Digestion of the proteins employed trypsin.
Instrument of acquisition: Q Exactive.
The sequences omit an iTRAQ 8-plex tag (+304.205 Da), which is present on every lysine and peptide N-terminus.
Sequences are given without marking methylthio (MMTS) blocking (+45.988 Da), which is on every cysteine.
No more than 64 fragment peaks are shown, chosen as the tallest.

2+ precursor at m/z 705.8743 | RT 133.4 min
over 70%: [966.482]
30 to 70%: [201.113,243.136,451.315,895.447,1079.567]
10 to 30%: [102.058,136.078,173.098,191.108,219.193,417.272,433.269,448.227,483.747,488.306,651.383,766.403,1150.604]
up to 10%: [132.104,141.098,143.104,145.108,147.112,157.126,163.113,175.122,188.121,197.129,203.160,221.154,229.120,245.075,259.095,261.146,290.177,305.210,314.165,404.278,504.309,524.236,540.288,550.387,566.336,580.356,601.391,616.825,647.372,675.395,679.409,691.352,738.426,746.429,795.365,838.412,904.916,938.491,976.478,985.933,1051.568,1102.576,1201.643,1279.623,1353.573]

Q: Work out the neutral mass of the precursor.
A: With 1.00728 as the proton mass, (m/z − 1.00728) × 2 = 1409.734 Da.

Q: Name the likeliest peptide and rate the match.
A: {"QAFDEAIAEL": "near certain, 99%"}

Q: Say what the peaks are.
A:
- y1, 132.10
- y2-H2O, 243.14
- internal DE, 245.08
- y2, 261.15
- b1, 433.27
- b2, 504.31
- b3, 651.38
- b4, 766.40
- b5, 895.45
- a6, 938.49
- b6, 966.48
- a7, 1051.57
- b7, 1079.57
- b8, 1150.60

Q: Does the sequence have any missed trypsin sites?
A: No.